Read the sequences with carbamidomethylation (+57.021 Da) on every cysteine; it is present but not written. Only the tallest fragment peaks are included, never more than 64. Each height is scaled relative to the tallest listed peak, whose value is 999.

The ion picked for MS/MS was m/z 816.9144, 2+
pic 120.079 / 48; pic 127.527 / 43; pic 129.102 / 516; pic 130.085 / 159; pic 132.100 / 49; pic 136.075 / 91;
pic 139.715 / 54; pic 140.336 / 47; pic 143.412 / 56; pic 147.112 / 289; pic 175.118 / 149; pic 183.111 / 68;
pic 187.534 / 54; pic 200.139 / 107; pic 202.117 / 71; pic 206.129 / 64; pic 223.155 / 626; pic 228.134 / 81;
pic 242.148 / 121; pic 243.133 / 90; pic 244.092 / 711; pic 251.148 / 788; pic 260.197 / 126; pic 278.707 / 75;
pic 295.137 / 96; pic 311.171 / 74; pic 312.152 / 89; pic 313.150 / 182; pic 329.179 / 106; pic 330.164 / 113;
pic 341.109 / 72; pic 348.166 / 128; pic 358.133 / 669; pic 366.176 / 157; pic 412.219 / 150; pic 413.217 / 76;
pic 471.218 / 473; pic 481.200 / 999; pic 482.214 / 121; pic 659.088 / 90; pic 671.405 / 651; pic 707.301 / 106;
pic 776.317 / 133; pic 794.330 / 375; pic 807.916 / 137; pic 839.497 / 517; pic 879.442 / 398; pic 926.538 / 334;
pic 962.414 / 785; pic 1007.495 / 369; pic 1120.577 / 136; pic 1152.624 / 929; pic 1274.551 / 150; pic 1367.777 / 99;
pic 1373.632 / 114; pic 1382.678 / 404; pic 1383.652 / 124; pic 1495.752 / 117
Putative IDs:
1. HLDDPESPAPSQVIK | 0.99
Modifications: none | Elemental formula: C71H113N19O25 | Share of listed intensity explained: 66% | Cleavages seen: 10 of 14 | Residues whose order the peaks leave open: P5-E6, P8-A9, P10-Q12
Ion assignments: b(4) (481.200) | y(11) (1152.624) | b(2) (251.148) | b(9) (962.414) | y(6) (671.405) | a(2) (223.155) | y(8) (839.497) | y(1)-H2O (129.102) | y(13) (1382.678) | b(7) (794.330) | y(9) (926.538) | y(1) (147.112) | internal PSQ (313.150) | y(1)-NH3 (130.085) | b(3) (366.176) | internal PSQV (412.219) | b(12) (1274.551) | p-H2O++ (807.916) | b(7)-H2O (776.317) | b(3)-H2O (348.166) | y(2) (260.197) | y(14) (1495.752) | b(13) (1373.632) | internal QV-CO (200.139) | b(6) (707.301) | internal PSQ-H2O (295.137) | internal QV (228.134)

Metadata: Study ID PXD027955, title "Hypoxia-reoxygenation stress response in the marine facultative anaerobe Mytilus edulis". The sample derives from Mytilus edulis. Conditions of this sample: material: digestive gland mitochondria; extract: phosphoprotein enrichment; treatment: hypoxia-reoxygenation (10 min anoxia, 15 min reoxygenation). Proteolytic enzyme: trypsin. Instrument | Q Exactive.